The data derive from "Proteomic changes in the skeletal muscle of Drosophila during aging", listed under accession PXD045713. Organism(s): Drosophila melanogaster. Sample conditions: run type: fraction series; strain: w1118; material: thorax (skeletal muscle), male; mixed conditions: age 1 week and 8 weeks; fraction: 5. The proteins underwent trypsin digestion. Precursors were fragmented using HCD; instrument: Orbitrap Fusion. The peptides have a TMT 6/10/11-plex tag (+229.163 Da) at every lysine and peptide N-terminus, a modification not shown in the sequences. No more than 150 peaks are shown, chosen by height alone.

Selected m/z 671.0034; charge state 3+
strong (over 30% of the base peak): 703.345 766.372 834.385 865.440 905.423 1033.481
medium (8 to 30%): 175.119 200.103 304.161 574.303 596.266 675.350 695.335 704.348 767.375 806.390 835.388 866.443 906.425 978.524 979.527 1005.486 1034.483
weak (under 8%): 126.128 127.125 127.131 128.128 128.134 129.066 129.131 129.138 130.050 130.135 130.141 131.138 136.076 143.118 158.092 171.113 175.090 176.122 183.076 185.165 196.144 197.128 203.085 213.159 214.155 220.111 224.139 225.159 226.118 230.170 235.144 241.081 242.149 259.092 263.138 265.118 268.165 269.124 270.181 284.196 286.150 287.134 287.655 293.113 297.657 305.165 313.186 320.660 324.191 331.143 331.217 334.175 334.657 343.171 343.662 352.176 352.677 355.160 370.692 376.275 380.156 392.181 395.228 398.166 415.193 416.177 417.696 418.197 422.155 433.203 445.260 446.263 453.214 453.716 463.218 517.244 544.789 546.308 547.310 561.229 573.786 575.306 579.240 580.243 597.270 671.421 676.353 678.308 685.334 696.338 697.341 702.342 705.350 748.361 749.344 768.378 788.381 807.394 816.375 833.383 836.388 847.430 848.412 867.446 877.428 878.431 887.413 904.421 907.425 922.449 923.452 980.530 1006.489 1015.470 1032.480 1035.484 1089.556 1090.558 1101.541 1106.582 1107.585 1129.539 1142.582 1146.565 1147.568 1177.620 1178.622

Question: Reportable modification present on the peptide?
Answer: No reportable modification.

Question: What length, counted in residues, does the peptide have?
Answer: The peptide has 15 residues.

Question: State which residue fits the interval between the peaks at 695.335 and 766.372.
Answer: A gap of 71.037 fits alanine (A), residue mass 71.037.

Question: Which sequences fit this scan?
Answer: TNEEMAQIVAVYEER (high, 99%)

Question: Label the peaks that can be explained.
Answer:
703.345 b4
834.385 b5
865.440 y7
766.372 y6
1033.481 b7
905.423 b6
695.335 y5
574.303 b3
704.348 b4 13C
866.443 y7 13C
978.524 y8
596.266 y4
304.161 y2
1034.483 b7 13C
835.388 b5 13C
767.375 y6 13C
175.119 y1
906.425 b6 13C
675.350 a4
200.103 int(AQ)
979.527 y8 13C
1005.486 a7
806.390 a5
696.338 y5 13C
445.260 b2
1106.582 y9
579.240 y4-NH3
433.203 y3
877.428 a6
597.270 y4 13C
136.076 immonium Y
293.113 int(YE)
287.134 y2-NH3
546.308 a3
171.113 int(VA)
1146.565 b8
575.306 b3 13C
1089.556 y9-NH3
230.170 whole tag
158.092 y1-NH3
1006.489 a7 13C
1035.484 b7 13C2
185.165 int(IV-CO)
1107.585 y9 13C
143.118 int(VA-CO)
214.155 int(QI-CO)
331.217 b1
867.446 y7 13C2
270.181 int(VAV)
836.388 b5 13C2
685.334 b4-H2O
816.375 b5-H2O
331.143 int(MAQ)
213.159 int(IV)
807.394 a5 13C
676.353 a4 13C
1177.620 y10
705.350 b4 13C2
284.196 int(IVA)
768.378 y6 13C2
235.144 int(VY-CO)
416.177 y3-NH3
203.085 int(MA)
422.155 int(YEE)
265.118 int(YE-CO)
907.425 b6 13C2
130.141 reporter
1090.558 y9-NH3 13C
1147.568 b8 13C
334.175 int(AVY)
463.218 int(AVYE)
129.138 reporter
259.092 int(EE)
263.138 int(VY)
878.431 a6 13C
127.131 reporter
175.090 int(MA-CO)
980.530 y8 13C2
128.134 reporter
305.165 y2 13C
241.081 int(EE-H2O)
678.308 y5-NH3
749.344 y6-NH3
131.138 reporter
580.243 y4-NH3 13C
130.135 reporter
1178.622 y10 13C
129.131 reporter
392.181 int(VYE)
242.149 int(QI)
128.128 reporter
887.413 b6-H2O
126.128 reporter
127.125 reporter
848.412 y7-NH3
1015.470 b7-H2O
286.150 y2-H2O
697.341 y5 13C2
544.789 y9-H2O^2
313.186 int(AQI)
748.361 y6-H2O
1129.539 b8-NH3
446.263 b2 13C
847.430 y7-H2O
176.122 y1 13C
415.193 y3-H2O
547.310 a3 13C

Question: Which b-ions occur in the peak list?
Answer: b1, b2, b3, b4, b5, b6, b7 and b8.